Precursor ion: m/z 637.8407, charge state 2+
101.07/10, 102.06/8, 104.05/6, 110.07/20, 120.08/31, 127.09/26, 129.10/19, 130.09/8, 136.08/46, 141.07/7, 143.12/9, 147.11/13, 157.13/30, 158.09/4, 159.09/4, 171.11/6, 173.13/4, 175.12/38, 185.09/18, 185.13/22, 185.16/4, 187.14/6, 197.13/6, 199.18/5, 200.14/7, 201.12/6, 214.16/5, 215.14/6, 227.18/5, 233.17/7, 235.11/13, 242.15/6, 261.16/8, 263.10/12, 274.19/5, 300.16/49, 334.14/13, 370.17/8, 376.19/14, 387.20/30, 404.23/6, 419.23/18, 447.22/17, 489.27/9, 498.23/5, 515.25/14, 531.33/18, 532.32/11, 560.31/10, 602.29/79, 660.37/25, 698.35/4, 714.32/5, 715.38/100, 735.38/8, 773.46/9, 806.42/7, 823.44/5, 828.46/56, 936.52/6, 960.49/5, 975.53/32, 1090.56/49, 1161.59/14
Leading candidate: LADFLLSQPDR
How sure: confident, 99%
Calculated mass: 1273.6667 Da | Mass error: +0.2 ppm
Annotation: 175.12 [y1], 387.20 [y3], 515.25 [y4], 602.29 [y5], 715.38 [y6], 828.46 [y7], 975.53 [y8], 1090.56 [y9], 1161.59 [y10], 185.13 [b2], 300.16 [b3], 447.22 [b4], 560.31 [b5], 158.09 [y1-NH3], 370.17 [y3-NH3], 498.23 [y4-NH3], 698.35 [y6-NH3], 157.13 [a2], 419.23 [a4], 532.32 [a5], 173.13 [LS-CO internal], 199.18 [LL-CO internal], 201.12 [LS internal], 227.18 [LL internal], 233.17 [FL-CO internal], 235.11 [DF-CO internal], 261.16 [FL internal], 263.10 [DF internal], 334.14 [ADF internal], 376.19 [DFL internal], 489.27 [DFLL internal], 101.07 [Imm-Q], 120.08 [Imm-F]

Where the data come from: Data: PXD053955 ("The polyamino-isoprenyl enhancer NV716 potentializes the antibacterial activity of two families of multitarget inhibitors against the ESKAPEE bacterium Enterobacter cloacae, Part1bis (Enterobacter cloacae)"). This sample is of Enterobacter cloacae origin. Sample details: strain: ATCC 23355; material: cell lysate; extract: streptavidin enrichment of click-labelled proteins. Digestion of the proteins employed trypsin. Instrument = Q Exactive Plus. The peak lists were processed by MaxQuant, which moves fragments of known charge to their 1+ m/z.